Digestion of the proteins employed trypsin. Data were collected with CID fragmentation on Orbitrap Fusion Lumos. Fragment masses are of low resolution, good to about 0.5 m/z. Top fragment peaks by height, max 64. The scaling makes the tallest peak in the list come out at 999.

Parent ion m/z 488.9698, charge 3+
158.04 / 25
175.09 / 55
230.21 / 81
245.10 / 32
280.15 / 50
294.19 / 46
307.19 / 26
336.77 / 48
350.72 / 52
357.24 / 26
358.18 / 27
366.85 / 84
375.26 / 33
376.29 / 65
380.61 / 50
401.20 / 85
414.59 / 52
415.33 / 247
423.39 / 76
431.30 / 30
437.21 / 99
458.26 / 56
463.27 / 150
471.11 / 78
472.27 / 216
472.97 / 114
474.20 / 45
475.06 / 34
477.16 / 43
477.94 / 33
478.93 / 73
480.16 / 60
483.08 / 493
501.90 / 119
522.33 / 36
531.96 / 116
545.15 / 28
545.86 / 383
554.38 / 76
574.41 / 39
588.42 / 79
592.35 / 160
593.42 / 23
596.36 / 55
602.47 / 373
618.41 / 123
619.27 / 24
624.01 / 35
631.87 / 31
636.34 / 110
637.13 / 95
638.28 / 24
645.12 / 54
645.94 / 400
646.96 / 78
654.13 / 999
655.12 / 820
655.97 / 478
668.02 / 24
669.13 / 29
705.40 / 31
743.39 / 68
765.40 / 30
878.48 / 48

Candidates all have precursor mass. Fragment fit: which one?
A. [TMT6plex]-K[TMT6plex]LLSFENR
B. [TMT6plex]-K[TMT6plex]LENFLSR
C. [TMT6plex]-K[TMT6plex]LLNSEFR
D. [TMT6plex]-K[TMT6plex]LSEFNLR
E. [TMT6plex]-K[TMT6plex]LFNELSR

Which one? B, [TMT6plex]-K[TMT6plex]LENFLSR.

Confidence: 99%
Peaks accounted for:
175.09  y1
357.24  y3-18
375.26  y3
415.33  b3^2
463.27  b4-18^2
472.27  b4^2
483.08  parent-18^3
522.33  y4
545.86  b5^2
602.47  b6^2
618.41  y5-18
619.27  y5-18 isotope
636.34  y5
645.94  b7^2
765.40  y6
878.48  y7